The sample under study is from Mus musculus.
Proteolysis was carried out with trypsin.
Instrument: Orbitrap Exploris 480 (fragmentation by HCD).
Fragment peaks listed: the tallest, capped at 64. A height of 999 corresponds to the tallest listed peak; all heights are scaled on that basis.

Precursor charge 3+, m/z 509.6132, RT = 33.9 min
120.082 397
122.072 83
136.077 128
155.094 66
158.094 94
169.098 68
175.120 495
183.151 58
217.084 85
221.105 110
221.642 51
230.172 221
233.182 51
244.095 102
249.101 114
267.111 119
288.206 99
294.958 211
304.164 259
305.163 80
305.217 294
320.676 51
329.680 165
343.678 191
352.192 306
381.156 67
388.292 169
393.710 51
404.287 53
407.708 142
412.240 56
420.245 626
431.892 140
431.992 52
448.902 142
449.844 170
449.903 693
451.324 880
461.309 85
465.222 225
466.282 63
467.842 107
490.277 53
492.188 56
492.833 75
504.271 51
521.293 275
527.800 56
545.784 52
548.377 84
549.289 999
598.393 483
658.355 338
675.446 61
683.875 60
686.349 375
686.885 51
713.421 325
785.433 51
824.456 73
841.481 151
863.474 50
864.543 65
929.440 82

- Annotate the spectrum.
  451.32 -> y1 +K[TMTpro] | 598.39 -> y2 +F | 713.42 -> y3 +D | 841.48 -> y4 +Q | 420.25 -> b1 +[TMTpro]-D | 549.29 -> b2 +E | 686.35 -> b3 +H | 343.68 -> b3++ | 407.71 -> b4++ +Q | 929.44 -> b5 +D | 465.22 -> b5++ | 824.46 -> y4-NH3 | 412.24 -> y4-H2O++ | 545.78 -> y6-NH3++ | 521.29 -> a2 | 658.36 -> a3 | 244.10 -> internal-QD | 249.10 -> internal-EH-H2O | 267.11 -> internal-EH | 381.16 -> internal-HQD | 120.08 -> imm(F) | 305.22 -> tag ion

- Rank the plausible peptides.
  [TMTpro]-DEHQDFK[TMTpro]
ID confidence: confident, 99%

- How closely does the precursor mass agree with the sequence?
  The computed m/z is 509.6080; the error is therefore +10.2 ppm.

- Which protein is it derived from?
  Small ribosomal subunit protein mS33 (Mrps33, Q9D2R8), residues 73 to 79.

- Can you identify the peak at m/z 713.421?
  Ion: y3. m/z: 713.421. Corresponds to the last 3 residues (DFK), charge 1+.

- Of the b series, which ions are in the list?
  b1, b2, b3, b4 and b5.